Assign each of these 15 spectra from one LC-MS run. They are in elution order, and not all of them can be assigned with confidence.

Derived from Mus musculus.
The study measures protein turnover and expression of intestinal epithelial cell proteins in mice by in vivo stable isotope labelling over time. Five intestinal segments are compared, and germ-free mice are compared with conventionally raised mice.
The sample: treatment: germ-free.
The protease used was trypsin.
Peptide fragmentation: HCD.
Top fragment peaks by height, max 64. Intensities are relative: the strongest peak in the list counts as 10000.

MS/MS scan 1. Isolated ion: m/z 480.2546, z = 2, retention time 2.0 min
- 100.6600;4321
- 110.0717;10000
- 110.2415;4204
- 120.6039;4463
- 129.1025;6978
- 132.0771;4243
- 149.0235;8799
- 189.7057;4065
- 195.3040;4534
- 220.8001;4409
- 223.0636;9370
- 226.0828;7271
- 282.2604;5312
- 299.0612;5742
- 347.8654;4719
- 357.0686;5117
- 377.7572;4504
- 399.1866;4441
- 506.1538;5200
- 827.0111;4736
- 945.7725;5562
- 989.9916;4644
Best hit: no confident match

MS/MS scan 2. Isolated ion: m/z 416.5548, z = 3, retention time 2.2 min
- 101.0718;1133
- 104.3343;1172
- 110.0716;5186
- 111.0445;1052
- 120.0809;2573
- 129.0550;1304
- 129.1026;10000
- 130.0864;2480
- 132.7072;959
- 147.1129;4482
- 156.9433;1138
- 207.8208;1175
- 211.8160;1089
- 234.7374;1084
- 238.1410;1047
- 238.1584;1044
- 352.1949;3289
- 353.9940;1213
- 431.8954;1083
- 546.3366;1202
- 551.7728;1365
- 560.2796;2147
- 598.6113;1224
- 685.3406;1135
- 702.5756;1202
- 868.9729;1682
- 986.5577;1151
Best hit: not identified

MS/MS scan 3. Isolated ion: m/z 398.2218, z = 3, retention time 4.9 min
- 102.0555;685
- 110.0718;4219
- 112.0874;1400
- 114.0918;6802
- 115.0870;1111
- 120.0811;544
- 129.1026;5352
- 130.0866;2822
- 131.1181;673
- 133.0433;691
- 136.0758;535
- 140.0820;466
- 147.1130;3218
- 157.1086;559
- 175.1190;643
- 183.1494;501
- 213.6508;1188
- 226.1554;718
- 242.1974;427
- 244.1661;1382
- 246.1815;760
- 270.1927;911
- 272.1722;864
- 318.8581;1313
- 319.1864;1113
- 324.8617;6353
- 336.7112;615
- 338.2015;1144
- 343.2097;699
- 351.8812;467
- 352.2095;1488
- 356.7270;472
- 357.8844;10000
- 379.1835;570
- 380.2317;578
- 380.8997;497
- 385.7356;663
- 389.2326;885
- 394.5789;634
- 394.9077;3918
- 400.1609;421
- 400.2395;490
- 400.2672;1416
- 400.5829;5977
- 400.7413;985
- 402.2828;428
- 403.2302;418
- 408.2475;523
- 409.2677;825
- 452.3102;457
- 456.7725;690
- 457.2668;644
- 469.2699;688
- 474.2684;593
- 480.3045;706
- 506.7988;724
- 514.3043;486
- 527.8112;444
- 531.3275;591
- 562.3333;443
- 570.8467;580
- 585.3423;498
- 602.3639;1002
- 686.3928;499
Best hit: unknown

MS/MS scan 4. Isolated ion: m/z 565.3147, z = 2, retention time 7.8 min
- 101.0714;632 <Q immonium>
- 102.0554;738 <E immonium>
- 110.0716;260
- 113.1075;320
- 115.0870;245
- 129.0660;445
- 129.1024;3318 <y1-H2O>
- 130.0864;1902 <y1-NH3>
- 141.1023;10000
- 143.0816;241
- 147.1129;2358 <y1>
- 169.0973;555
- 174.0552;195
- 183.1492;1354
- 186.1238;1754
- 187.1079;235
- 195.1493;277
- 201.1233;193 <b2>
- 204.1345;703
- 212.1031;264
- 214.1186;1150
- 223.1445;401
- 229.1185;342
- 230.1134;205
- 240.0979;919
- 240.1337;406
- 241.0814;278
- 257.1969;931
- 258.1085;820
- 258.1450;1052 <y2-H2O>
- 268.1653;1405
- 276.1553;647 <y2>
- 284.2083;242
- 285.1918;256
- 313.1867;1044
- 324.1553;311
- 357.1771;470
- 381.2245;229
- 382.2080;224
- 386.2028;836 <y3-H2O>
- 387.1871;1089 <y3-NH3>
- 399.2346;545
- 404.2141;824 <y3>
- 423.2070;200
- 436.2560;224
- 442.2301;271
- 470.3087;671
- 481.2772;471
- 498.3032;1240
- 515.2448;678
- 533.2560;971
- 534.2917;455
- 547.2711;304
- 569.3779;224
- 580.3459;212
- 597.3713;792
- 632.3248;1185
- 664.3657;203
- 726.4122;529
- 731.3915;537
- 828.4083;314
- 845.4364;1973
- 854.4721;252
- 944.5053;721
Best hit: SIQRQIQEK, probability 0.25

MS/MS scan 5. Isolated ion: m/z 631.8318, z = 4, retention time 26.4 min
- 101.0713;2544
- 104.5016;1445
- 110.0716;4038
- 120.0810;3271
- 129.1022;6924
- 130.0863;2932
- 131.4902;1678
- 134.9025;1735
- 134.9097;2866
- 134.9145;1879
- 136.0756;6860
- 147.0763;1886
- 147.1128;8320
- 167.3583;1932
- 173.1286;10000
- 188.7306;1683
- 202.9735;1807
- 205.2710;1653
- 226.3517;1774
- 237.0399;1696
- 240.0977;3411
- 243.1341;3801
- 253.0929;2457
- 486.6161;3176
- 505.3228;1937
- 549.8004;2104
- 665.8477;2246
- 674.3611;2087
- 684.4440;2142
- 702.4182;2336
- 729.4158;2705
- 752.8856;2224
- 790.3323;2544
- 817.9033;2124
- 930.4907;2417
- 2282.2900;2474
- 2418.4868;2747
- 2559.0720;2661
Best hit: no peptide assigned

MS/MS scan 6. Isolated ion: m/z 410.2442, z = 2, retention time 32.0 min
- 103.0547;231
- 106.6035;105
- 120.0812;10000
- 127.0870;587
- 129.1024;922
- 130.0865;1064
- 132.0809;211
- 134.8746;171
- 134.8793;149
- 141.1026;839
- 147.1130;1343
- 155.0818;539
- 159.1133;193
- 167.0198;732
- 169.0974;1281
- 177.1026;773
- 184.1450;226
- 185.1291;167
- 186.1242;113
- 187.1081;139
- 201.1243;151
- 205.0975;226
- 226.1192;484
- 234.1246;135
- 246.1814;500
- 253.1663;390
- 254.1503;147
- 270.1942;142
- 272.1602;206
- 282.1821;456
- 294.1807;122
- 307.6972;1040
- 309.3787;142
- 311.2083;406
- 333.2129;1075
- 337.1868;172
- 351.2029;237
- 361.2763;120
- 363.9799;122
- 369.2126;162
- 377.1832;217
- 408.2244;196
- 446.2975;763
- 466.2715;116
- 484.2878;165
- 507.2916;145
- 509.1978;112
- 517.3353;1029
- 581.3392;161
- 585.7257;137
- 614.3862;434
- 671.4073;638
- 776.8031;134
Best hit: no confident match

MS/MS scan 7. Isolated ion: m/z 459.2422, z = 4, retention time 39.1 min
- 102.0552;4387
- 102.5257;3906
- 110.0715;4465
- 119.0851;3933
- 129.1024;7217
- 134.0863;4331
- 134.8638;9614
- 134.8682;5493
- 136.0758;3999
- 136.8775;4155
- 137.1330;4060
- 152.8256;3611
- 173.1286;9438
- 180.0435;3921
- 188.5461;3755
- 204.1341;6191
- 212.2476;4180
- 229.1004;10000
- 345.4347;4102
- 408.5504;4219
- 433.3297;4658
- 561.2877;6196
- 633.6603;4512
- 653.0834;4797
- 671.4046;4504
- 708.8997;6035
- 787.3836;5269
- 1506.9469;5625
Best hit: no peptide assigned

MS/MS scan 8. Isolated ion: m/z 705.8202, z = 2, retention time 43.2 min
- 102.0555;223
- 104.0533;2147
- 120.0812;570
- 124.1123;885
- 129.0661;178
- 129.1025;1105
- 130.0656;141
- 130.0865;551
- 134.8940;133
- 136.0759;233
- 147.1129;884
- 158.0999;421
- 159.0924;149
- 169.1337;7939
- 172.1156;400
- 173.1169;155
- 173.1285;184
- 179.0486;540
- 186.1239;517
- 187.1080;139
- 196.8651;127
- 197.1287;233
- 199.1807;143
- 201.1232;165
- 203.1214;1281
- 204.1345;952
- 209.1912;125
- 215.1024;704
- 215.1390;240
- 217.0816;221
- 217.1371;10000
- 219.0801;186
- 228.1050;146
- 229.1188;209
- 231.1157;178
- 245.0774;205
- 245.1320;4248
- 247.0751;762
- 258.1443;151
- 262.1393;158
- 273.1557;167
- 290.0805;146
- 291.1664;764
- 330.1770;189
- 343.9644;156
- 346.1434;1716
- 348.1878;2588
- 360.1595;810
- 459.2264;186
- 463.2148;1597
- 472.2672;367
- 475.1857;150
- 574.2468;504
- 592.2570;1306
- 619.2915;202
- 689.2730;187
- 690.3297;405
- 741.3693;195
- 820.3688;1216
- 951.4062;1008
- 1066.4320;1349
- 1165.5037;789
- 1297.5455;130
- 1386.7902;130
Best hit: unidentified

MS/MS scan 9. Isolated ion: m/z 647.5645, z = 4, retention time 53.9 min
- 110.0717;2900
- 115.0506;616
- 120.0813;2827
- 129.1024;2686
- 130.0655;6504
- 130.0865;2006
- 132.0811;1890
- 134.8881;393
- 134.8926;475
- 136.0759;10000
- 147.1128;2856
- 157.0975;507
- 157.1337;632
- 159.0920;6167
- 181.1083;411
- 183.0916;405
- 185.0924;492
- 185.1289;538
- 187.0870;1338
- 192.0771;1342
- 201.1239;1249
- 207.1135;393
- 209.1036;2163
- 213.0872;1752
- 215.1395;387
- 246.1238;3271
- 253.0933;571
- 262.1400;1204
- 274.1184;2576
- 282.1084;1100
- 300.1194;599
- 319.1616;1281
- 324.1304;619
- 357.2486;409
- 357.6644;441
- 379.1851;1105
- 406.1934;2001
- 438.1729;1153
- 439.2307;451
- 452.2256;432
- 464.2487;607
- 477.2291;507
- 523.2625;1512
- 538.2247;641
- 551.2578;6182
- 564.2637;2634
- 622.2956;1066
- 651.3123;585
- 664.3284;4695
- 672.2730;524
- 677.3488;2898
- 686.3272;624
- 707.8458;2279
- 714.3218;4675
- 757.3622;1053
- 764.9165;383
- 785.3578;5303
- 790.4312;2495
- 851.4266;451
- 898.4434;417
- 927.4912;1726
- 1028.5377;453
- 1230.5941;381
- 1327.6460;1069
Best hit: no confident match

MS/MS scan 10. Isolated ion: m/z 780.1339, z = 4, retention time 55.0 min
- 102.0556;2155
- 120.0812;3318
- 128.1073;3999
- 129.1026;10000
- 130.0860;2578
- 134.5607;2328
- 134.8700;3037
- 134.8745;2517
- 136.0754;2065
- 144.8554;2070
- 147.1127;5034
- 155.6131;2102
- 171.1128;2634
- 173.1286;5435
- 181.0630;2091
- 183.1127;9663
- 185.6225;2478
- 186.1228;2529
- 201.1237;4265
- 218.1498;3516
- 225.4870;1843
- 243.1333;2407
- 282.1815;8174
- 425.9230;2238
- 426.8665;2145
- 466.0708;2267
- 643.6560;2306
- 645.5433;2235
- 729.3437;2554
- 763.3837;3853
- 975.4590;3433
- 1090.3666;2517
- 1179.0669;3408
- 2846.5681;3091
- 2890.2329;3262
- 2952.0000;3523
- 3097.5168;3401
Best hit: unidentified

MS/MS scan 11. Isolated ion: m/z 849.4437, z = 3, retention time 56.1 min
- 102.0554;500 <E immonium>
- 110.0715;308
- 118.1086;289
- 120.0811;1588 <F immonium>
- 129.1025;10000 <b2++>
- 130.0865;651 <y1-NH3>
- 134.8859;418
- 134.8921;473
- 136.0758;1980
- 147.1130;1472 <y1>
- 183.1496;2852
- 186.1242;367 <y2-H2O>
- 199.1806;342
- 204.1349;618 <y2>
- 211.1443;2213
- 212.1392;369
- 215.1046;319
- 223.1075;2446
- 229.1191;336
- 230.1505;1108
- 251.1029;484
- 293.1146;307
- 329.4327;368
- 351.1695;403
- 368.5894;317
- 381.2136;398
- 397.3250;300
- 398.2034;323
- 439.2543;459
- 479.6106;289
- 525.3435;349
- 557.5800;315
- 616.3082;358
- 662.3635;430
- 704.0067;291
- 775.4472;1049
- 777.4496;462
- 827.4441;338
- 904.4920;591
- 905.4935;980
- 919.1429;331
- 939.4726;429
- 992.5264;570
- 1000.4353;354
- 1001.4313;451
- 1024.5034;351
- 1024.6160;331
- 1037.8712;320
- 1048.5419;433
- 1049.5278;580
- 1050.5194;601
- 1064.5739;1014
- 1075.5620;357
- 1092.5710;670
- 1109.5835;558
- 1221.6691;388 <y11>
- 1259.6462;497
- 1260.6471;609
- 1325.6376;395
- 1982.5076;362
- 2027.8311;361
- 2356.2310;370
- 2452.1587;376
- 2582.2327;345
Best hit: KKSNLM[Oxidation]MSLFEPGPEPLQWLGK, probability 0.25 or KKSNLMM[Oxidation]SLFEPGPEPLQWLGK, probability 0.25
The doubt is over which residue is modified.

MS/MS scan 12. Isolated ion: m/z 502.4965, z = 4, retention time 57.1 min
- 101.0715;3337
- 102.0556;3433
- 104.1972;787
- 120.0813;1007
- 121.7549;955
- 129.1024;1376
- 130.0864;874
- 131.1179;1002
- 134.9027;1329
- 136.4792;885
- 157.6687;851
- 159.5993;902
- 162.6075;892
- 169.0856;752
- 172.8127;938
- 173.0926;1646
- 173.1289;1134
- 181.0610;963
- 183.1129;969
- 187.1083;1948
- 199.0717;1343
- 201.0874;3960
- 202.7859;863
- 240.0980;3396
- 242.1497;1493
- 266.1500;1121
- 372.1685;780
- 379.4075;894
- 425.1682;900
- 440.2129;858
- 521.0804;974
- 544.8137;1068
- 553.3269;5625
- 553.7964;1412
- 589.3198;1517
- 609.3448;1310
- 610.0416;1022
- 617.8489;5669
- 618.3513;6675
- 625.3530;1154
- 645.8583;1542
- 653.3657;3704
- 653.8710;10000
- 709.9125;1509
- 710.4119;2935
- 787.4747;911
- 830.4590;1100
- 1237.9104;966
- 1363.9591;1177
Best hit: no reliable match

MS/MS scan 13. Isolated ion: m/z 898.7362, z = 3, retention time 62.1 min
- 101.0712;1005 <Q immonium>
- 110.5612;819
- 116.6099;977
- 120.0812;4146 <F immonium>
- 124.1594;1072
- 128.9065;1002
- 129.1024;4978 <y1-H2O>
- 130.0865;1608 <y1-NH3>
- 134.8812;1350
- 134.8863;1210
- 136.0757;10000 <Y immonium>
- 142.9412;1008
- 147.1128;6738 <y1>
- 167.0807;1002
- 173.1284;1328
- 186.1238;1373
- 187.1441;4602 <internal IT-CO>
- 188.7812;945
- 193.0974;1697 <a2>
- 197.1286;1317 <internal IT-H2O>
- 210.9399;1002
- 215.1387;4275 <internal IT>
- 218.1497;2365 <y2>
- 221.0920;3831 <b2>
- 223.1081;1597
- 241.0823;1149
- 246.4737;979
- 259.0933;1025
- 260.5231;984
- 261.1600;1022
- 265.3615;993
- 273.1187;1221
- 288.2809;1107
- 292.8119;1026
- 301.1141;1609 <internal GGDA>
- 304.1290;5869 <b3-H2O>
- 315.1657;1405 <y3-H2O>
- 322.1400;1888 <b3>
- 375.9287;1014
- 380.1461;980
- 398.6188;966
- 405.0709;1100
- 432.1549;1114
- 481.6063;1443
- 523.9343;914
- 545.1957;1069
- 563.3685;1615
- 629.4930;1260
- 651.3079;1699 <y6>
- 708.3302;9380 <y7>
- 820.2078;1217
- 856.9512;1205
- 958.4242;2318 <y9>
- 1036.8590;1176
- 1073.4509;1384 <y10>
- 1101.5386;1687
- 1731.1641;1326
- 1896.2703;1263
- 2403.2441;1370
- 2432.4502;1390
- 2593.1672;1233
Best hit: GYTVGGDAMITLGQEQDSYGGNFDAK, probability 0.90
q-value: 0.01

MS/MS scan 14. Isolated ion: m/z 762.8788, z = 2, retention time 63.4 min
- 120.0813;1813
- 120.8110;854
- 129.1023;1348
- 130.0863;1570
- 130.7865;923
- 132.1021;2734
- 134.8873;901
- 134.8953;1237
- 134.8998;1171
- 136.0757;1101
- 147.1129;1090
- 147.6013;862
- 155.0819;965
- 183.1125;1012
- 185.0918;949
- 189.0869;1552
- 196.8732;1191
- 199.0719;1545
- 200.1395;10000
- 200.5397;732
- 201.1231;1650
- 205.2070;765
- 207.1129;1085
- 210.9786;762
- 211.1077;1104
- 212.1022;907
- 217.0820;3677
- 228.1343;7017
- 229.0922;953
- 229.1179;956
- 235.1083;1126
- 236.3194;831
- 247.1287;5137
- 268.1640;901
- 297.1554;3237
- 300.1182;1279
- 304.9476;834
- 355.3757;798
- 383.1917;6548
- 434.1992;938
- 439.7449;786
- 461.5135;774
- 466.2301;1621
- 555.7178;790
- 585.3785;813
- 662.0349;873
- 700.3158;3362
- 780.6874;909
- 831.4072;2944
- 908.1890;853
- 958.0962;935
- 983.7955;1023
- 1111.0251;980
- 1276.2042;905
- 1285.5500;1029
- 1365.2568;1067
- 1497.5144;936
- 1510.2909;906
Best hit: no peptide assigned

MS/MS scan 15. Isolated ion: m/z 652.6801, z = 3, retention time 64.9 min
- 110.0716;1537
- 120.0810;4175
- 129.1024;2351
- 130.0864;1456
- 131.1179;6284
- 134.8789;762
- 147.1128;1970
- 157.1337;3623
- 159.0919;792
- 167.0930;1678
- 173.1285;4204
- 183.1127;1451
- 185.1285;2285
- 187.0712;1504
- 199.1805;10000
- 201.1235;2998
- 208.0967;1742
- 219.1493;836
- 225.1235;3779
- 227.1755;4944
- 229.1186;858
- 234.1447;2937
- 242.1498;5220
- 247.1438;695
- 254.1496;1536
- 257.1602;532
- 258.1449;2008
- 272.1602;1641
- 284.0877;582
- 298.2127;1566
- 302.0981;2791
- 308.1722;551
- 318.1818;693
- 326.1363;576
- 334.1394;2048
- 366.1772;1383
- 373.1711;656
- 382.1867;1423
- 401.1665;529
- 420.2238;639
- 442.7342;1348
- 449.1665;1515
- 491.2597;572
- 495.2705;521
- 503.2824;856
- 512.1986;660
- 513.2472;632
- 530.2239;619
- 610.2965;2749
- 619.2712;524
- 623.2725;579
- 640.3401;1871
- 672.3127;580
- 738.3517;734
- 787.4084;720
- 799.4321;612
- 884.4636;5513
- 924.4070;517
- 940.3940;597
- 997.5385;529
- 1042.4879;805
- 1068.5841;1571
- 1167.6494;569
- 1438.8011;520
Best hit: unknown